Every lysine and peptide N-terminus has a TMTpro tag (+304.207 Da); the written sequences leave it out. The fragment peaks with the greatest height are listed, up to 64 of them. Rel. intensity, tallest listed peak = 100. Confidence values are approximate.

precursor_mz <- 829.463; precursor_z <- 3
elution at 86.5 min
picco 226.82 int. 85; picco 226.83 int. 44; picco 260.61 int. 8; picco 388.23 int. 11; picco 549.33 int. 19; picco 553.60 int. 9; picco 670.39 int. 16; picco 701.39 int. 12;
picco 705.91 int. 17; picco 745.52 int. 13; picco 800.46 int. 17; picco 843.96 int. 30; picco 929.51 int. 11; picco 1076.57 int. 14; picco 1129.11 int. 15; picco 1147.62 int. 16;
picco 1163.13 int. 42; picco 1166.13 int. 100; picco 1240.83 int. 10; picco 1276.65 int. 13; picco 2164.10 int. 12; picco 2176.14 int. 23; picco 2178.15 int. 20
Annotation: {"y3 +NVR": 388.23, "y6 +ALE": 701.39, "y7 +V": 800.46, "y8 +E": 929.51, "y9 +F": 1076.57, "y10 +A": 1147.62, "y11 +E": 1276.65, "b5(2+)": 549.33, "b7(2+) +LE": 670.39, "b8(2+) +A": 705.91, "b10(2+) +FE": 843.96}
First choice: SGKSELEAFEVALENVR (confident)
Modifications: only the fixed ones | Formula: C97[13C]14H182N24[15N]4O35 | Calculated monoisotopic mass: 2485.3673 Da | Intensity explained: 31% | Measured neutral mass: 2485.367 Da | Order not fixed by the main ion series: S1-E5, A12-E14, N15-R17

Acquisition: The protease used was trypsin. MS used: Orbitrap Fusion Lumos.